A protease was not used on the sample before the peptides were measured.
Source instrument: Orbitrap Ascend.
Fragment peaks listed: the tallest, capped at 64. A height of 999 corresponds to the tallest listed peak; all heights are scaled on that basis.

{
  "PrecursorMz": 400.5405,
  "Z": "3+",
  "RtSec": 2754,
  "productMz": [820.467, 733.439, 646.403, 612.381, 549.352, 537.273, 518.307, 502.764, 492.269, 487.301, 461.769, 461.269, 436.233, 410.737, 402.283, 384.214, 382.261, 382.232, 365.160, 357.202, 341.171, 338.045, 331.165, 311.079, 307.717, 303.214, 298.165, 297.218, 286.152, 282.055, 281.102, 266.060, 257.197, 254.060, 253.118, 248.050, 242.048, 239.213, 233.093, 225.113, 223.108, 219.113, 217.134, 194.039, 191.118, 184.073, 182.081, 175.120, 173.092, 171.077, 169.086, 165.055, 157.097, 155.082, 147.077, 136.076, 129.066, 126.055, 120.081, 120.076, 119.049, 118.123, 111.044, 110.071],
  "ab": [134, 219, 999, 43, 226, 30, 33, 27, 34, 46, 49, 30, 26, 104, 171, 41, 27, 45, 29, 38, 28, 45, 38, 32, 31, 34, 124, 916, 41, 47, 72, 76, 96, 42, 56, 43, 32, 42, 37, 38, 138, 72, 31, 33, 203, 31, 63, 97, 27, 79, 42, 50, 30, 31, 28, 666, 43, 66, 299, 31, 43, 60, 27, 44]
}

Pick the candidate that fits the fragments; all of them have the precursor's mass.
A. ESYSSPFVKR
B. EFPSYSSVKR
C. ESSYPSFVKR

The answer is A.

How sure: 99%
Explained peaks:
- 646.40: y5
- 136.08: immonium Y
- 120.08: immonium F
- 549.35: y4
- 733.44: y6
- 402.28: y3
- 820.47: y7
- 410.74: y7^2
- 175.12: y1
- 492.27: y8^2
- 303.21: y2